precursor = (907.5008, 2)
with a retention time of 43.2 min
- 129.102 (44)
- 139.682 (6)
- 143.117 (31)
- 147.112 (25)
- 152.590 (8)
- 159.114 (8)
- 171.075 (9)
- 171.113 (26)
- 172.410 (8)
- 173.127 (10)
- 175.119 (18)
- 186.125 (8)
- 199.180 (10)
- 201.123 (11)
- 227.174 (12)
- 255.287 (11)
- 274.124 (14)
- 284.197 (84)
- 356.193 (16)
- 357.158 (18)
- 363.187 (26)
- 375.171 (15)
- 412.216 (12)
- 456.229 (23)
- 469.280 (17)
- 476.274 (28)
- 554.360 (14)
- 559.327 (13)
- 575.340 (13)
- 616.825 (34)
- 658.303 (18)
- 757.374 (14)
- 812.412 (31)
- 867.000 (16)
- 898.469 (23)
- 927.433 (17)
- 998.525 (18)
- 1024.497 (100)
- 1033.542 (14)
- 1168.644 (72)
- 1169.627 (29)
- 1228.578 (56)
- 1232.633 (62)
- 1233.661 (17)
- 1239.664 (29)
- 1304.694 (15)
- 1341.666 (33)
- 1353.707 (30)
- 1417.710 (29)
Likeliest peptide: GILINAPHYM[+15.9949]IVLSEK
Probability correct: 99%
Modifications: oxidation on M10
Molecular formula: C83H136N20O23S
Theoretical neutral mass: 1812.9808 Da
Explained intensity: 43%
Bonds covered: 9 of 15
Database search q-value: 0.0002
From protein: Nitroreductase family protein (ANACAC_00988, B0MBG7)
Location: 69-84
Protein's organism: Anaerostipes caccae
Observed mass: 1812.987 Da
Stretches of unproven order: G1-I2, N5-A6, P7-H8, Y9-I11, S14-E15
Ions assigned:
- 129.102 (44) = y1-H2O
- 139.682 (6) = unknown
- 143.117 (31) = a2
- 147.112 (25) = y1
- 152.590 (8) = unknown
- 159.114 (8) = unknown
- 171.075 (9) = unknown
- 171.113 (26) = b2
- 172.410 (8) = unknown
- 173.127 (10) = unknown
- 175.119 (18) = unknown
- 186.125 (8) = unknown
- 199.180 (10) = unknown
- 201.123 (11) = unknown
- 227.174 (12) = unknown
- 255.287 (11) = unknown
- 274.124 (14) = unknown
- 284.197 (84) = b3
- 356.193 (16) = unknown
- 357.158 (18) = unknown
- 363.187 (26) = y3
- 375.171 (15) = unknown
- 412.216 (12) = unknown
- 456.229 (23) = unknown
- 469.280 (17) = unknown
- 476.274 (28) = y4
- 554.360 (14) = unknown
- 559.327 (13) = unknown
- 575.340 (13) = y5
- 616.825 (34) = y10^2
- 658.303 (18) = int. PHYM[+15.9949]I
- 757.374 (14) = int. PHYM[+15.9949]IV
- 812.412 (31) = unknown
- 867.000 (16) = unknown
- 898.469 (23) = unknown
- 927.433 (17) = unknown
- 998.525 (18) = y8
- 1024.497 (100) = unknown
- 1033.542 (14) = unknown
- 1168.644 (72) = unknown
- 1169.627 (29) = unknown
- 1228.578 (56) = unknown
- 1232.633 (62) = y10
- 1233.661 (17) = unknown
- 1239.664 (29) = b11
- 1304.694 (15) = unknown
- 1341.666 (33) = unknown
- 1353.707 (30) = y12-CH4SO
- 1417.710 (29) = y12

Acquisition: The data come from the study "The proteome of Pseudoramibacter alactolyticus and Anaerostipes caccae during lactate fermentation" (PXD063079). The study covers Anaerostipes caccae and Pseudoramibacter alactolyticus. Mid-exponential cell pellets lysed by bead beating in deoxycholate/B-PER, TCA precipitation, reduction/alkylation, trypsin digestion, C18 tip cleanup; label-free nanoLC-MS/MS on Q Exactive, C18, positive mode, Top10 DDA. Sample conditions: material: cells; time: mid-exponential phase. Proteins were proteolysed with trypsin. Acquired on Q Exactive with HCD.